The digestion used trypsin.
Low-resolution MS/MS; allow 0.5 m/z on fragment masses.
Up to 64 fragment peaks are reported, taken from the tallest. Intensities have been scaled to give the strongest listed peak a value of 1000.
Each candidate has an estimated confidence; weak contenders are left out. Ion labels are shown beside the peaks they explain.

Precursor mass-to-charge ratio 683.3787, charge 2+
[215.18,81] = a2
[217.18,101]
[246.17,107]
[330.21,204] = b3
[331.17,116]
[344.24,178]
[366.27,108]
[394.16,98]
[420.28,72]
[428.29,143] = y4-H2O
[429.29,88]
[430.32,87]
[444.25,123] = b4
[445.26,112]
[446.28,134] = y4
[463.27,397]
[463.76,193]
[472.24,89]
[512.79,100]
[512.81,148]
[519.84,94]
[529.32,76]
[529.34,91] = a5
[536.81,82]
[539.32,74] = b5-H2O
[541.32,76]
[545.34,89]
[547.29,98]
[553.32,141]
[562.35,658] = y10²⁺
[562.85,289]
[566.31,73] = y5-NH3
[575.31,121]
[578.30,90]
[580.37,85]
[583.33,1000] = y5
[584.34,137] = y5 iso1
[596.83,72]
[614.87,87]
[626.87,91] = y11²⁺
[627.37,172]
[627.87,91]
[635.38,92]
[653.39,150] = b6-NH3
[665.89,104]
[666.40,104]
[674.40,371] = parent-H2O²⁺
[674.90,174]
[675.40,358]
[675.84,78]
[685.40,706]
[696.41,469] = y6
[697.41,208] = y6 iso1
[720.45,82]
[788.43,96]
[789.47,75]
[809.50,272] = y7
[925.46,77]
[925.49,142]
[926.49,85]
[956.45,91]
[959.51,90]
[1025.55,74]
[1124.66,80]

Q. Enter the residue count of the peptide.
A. 12 residues long.

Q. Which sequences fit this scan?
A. IESNILIHQNGK (99%)

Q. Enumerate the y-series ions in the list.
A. y4, y5, y6, y7, y10 and y11.

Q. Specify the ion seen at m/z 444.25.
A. m/z 444.25 is identified as b4, representing the first 4 residues (IESN), charge 1+.

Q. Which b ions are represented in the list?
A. b3 and b4.